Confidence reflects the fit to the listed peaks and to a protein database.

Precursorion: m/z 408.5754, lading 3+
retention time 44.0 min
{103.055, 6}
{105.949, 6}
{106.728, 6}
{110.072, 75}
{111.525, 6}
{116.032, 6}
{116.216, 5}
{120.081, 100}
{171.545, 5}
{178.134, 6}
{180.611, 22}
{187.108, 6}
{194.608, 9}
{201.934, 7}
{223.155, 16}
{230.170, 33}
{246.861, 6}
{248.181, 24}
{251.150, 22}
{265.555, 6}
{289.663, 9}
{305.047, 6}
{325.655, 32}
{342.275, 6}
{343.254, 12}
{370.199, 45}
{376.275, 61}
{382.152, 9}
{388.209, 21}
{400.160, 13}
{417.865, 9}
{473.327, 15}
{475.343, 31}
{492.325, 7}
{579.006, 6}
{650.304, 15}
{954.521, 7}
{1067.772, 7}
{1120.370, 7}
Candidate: HIHFDVVK[+229.1629]
Assignment confidence: secure, 98%
Modified residues: a TMT 6/10/11-plex tag on K8
Elemental formula: C55[13C]4H91N14[15N]O13
Precursor error: +1.5 ppm
Backbone bonds with an ion: 5 of 7
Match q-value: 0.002
Source protein: Protein pelota homolog (PELO, G1TVY8)
Species: Oryctolagus cuniculus
Precursor neutral mass: 1222.704 Da
Order not fixed by the main ion series: H1-I2, F4-D5
Fragment annotation:
{103.055, 6} ?
{105.949, 6} ?
{106.728, 6} ?
{110.072, 75} imm(H)
{111.525, 6} ?
{116.032, 6} ?
{116.216, 5} ?
{120.081, 100} imm(F)
{171.545, 5} ?
{178.134, 6} ?
{180.611, 22} ?
{187.108, 6} ?
{194.608, 9} b3(2+)
{201.934, 7} ?
{223.155, 16} a2
{230.170, 33} intact tag
{246.861, 6} ?
{248.181, 24} ?
{251.150, 22} b2
{265.555, 6} ?
{289.663, 9} ?
{305.047, 6} ?
{325.655, 32} b5(2+)
{342.275, 6} ?
{343.254, 12} ?
{370.199, 45} b3-H2O
{376.275, 61} y1
{382.152, 9} ?
{388.209, 21} b3
{400.160, 13} int. HFD
{417.865, 9} ?
{473.327, 15} ?
{475.343, 31} y2
{492.325, 7} ?
{579.006, 6} ?
{650.304, 15} b5
{954.521, 7} ?
{1067.772, 7} ?
{1120.370, 7} ?

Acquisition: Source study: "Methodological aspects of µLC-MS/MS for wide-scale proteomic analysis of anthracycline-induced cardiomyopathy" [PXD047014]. Organism of origin: Oryctolagus cuniculus. Sample conditions: strain: New Zealand White; material: left ventricular myocardium; tmt channels: daunorubicin-treated and saline control, 3 animals each. The peptides come from proteins digested with trypsin. Spectra were recorded on Q Exactive using HCD fragmentation.